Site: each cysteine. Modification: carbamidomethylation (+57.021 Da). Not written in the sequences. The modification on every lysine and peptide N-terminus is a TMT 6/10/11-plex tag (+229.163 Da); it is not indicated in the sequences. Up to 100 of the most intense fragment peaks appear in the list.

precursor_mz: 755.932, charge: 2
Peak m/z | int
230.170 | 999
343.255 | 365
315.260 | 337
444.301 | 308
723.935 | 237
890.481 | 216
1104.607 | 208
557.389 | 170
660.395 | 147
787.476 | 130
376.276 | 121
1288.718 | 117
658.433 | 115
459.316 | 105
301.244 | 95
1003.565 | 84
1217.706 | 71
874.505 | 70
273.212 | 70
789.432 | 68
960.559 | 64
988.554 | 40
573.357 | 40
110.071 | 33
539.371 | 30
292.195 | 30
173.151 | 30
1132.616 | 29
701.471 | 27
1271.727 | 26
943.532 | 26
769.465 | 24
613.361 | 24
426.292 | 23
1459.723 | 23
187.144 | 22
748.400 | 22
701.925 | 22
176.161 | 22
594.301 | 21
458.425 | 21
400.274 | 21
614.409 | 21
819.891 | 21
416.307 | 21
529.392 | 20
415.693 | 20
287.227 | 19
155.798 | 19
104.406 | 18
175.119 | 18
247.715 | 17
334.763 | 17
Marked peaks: tag ion 230.170 | a1 315.260 | b1 343.255 | y1 376.276 | a2 416.307 | b2-H2O 426.292 | b2 444.301 | y2-CH4SO 459.316 | a3 529.392 | b3-H2O 539.371 | b3 557.389 | y3-CH4SO 573.357 | b4 658.433 | prec-CH4SO++ 723.935 | b5-H2O 769.465 | b5 787.476 | y5-CH4SO 789.432 | b6 874.505 | y6-CH4SO 890.481 | a7 960.559 | b7 988.554 | y7-CH4SO 1003.565 | y8-CH4SO 1104.607
Ranking:
  ITITESNM[Oxidation]K, probability 0.99
PTMs: oxidation on M8; Molecular formula: C59[13C]8H117N13[15N]2O21S; Explained intensity: 78%; Organism: Homo sapiens

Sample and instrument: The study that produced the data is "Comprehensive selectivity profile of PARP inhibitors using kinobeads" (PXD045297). Species sampled: Homo sapiens. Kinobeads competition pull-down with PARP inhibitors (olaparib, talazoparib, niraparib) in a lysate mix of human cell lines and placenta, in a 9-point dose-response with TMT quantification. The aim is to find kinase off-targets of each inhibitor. Recorded for this sample: material: lysate mix of HEK293, K-562, HepG2 cells and placenta; method: kinobeads pull-down, TMT labelled. Digest: trypsin.